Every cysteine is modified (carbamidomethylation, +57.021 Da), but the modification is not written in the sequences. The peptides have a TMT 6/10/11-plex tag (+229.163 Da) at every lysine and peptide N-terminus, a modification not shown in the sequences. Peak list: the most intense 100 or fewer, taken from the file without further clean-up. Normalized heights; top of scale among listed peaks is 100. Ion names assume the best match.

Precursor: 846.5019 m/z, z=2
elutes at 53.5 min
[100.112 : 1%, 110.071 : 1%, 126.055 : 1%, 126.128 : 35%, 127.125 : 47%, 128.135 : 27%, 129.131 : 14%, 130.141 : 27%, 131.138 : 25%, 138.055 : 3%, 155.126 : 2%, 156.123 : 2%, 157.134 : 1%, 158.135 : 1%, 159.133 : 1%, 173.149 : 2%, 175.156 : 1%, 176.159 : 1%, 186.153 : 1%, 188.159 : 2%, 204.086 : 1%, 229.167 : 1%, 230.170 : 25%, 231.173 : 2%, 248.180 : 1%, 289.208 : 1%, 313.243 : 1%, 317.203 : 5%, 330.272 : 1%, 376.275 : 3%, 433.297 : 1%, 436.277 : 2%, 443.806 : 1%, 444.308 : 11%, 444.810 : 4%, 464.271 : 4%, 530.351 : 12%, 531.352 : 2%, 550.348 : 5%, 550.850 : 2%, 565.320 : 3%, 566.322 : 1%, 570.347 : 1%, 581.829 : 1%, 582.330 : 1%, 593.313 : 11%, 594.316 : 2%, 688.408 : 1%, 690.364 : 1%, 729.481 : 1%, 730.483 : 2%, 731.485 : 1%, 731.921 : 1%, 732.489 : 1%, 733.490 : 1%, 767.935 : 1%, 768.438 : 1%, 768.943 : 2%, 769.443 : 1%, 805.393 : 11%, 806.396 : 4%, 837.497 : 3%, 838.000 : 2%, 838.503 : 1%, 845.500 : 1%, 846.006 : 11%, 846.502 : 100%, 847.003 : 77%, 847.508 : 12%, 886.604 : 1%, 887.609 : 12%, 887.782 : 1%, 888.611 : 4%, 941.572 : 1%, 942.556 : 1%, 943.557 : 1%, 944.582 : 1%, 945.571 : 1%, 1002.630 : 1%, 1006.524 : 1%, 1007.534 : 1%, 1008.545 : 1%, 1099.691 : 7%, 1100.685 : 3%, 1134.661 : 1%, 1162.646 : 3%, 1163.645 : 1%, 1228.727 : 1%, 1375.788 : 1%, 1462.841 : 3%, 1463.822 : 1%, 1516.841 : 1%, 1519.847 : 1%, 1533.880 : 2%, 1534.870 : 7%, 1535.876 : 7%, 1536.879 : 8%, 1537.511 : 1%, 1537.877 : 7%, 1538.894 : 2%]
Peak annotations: y1 +K at 376.275 | y2 +G at 433.297 | y3 +P at 530.351 | y4 +K at 887.609 | y4^2 at 444.308 | y5 +D at 1002.630 | y6 +P at 1099.691 | y6^2 at 550.348 | y7 +E at 1228.727 | y8 +F at 1375.788 | y8^2 at 688.408 | b1 +S at 317.203 | b2 +F at 464.271 | b3 +E at 593.313 | b4 +P at 690.364 | b5 +D at 805.393 | b6 +K at 1162.646 | b6^2 at 581.829 | a1 at 289.208 | a2 at 436.277 | a3 at 565.320 | a6 at 1134.661 | precursor-H2O^2 at 837.497 | precursor^2 at 846.502 | internal PDK at 570.347 | intact tag at 230.170 | tag reporter at 126.128 | tag reporter at 127.125 | tag reporter at 128.135 | tag reporter at 129.131 | tag reporter at 130.141 | tag reporter at 131.138 | intact tag isotope at 231.173 | y4^2 isotope at 444.810 | y3 isotope at 531.352 | y6^2 isotope at 550.850 | a3 isotope at 566.322 | b6^2 isotope at 582.330 | b3 isotope at 594.316 | b5 isotope at 806.396 | precursor-H2O^2 isotope at 838.000 | precursor-H2O^2 2nd isotope at 838.503 | precursor^2 isotope at 847.003 | precursor^2 2nd isotope at 847.508 | y4 isotope at 888.611 | y6 isotope at 1100.685 | b6 isotope at 1163.645
Proposed peptide: SFEPDKPGK
Conf.: 99%
Modified residues: only the fixed ones
Elemental formula: C69[13C]12H129N14[15N]3O21
Theoretical neutral mass: 1690.9863 Da
Mass error: +1.8 ppm
Matched intensity: 84%
Protein match: Paraoxonase (PON1, A0A8C0NUH5)
Residues: 76-84
Species: Canis lupus
Order not fixed by the main ion series: none

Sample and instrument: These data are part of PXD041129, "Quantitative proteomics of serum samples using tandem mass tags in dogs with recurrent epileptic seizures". The origin of the sample is Canis lupus. Sample details: material: serum. The digesting enzyme was trypsin. These spectra were measured on Q Exactive.